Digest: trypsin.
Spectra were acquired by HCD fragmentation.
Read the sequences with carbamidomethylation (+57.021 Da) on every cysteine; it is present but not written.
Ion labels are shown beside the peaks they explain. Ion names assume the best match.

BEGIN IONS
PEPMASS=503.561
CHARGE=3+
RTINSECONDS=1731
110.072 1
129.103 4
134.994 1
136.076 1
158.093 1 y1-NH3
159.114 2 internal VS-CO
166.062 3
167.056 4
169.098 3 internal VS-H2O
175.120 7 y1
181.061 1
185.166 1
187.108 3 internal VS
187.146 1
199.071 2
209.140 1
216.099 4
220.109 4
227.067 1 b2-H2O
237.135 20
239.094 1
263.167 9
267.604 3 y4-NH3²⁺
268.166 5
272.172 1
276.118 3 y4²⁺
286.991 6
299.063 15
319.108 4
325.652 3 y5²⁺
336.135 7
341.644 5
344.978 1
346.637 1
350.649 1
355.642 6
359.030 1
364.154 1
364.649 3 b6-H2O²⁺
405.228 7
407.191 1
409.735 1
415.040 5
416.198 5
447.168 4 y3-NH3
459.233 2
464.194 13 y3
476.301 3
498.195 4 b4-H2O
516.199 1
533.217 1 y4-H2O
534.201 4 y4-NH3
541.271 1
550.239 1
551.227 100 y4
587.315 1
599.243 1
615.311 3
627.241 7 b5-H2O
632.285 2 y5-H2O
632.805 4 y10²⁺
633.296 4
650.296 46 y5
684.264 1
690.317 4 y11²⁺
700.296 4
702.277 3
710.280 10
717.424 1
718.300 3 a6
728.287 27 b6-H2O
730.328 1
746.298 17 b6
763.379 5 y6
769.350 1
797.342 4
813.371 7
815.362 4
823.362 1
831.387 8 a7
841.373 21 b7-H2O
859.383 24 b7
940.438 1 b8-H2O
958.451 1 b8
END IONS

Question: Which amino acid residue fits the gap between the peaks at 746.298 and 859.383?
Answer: Gap 113.085: leucine or isoleucine (L/I), residue mass 113.084.

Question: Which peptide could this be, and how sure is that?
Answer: EDDRETLVSQ(+0.98)CR [99%]

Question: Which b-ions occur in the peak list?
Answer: b6, b7 and b8.